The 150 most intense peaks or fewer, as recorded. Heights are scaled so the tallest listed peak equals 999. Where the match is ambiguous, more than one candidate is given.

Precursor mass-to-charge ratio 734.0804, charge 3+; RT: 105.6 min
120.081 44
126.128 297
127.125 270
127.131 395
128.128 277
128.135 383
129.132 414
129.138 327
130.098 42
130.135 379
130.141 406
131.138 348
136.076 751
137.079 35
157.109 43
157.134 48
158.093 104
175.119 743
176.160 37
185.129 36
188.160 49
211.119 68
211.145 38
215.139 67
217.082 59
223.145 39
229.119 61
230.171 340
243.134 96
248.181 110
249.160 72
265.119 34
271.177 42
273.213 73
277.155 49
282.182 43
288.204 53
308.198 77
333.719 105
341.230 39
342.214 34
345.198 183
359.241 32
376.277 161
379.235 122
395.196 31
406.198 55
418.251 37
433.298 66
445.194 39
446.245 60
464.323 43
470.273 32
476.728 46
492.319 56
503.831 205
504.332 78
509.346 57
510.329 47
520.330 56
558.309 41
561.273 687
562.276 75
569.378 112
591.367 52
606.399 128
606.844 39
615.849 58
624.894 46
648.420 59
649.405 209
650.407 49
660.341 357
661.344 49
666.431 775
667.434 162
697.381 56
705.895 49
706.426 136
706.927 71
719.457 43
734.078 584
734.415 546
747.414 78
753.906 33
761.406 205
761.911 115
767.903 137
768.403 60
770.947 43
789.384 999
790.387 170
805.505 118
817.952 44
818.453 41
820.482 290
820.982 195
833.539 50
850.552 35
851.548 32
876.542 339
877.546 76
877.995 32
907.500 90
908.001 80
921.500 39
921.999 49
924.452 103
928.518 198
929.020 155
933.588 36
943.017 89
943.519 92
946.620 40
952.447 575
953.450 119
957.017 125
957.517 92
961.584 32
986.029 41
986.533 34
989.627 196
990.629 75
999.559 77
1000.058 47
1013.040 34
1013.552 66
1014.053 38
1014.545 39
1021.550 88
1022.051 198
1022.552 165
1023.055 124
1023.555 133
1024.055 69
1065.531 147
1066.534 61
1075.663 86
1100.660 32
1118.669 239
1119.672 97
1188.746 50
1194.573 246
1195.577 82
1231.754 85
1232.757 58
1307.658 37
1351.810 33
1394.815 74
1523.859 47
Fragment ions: 789.384 = b5, 666.431 = y6, 136.076 = imm. Y, 175.119 = y1, 561.273 = b3, 734.078 = precursor 3+, 952.447 = b6, 734.415 = precursor 3+ iso1, 129.132 = tag reporter, 130.141 = tag reporter, 127.131 = tag reporter, 128.135 = tag reporter, 130.135 = tag reporter, 660.341 = b4, 131.138 = tag reporter, 230.171 = tag ion, 876.542 = y8-NH3, 129.138 = tag reporter, 126.128 = tag reporter, 820.482 = y14 2+, 128.128 = tag reporter, 127.125 = tag reporter, 1194.573 = b8, 1118.669 = y10-NH3, 649.405 = y6-NH3, 503.831 = y9 2+, 928.518 = y16 2+, 989.627 = y9-NH3, 820.982 = y14 2+ iso1, 345.198 = b1, 790.387 = b5 iso1, 667.434 = y6 iso1, 929.020 = y16 2+ iso1, 1065.531 = b7, 767.903 = b11 2+, 706.426 = y12 2+, 957.017 = b15 2+, 379.235 = int(PPLA), 953.450 = b6 iso1, 805.505 = y7-NH3, 569.378 = y5, 333.719 = y6 2+, 158.093 = y1-NH3, 924.452 = a6, 1119.672 = y10-NH3 iso1, 243.134 = int(LE), 957.517 = b15 2+ iso1, 1231.754 = y11-NH3, 1195.577 = b8 iso1, 504.332 = y9 2+ iso1, 308.198 = int(PPL), 877.546 = y8-NH3 iso1, 562.276 = b3 iso1, 990.629 = y9-NH3 iso1, 1394.815 = y12-NH3, 249.160 = int(YL-CO), 706.927 = y12 2+ iso1, 215.139 = int(LE-CO), 1013.552 = b16 2+, 229.119 = int(VE), 1066.534 = b7 iso1, 768.403 = b11 2+ iso1, 446.245 = b2, 217.082 = int(TD), 1232.757 = y11-NH3 iso1, 492.319 = int(PPLAL), 406.198 = int(EYL), 288.204 = y2, 277.155 = int(YL), 921.999 = b14 2+ iso1, 650.407 = y6-NH3 iso1, 661.344 = b4 iso1, 157.134 = int(IA-CO), 1523.859 = y13-NH3, 624.894 = y11 2+, 282.182 = int(PLA), 157.109 = y1-H2O, 770.947 = y13 2+, 271.177 = y2-NH3, 445.194 = int(TDVE), 921.500 = b14 2+, 341.230 = y3-H2O, 211.145 = int(PL), 1014.053 = b16 2+ iso1, 1307.658 = b9, 418.251 = a2, 185.129 = int(IA), 137.079 = imm. Y iso1, 342.214 = y3-NH3, 877.995 = y15 2+, 470.273 = int(EIAR), 359.241 = y3
Peptide: (tmt)-DTDVEYLEIARPPLALR (high, 99%)
Modifications: a TMT 6/10/11-plex tag on the N-terminus | Calculated monoisotopic mass: 2199.2102 Da | Mass error: +4.2 ppm | Intensity explained: 81% | Bond coverage: 14 of 16 | Taxon: Mus musculus | Residues whose order the peaks leave open: A10-R11, P13-L14

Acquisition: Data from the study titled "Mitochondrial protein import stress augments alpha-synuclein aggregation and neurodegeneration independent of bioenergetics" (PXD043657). The material is from Mus musculus. The sample: material: spinal cord, Triton X-100 insoluble fraction; extract: 0.5% Triton X-100 insoluble fraction. Enzyme used for proteolysis: trypsin. Acquisition was done on Orbitrap Fusion Lumos.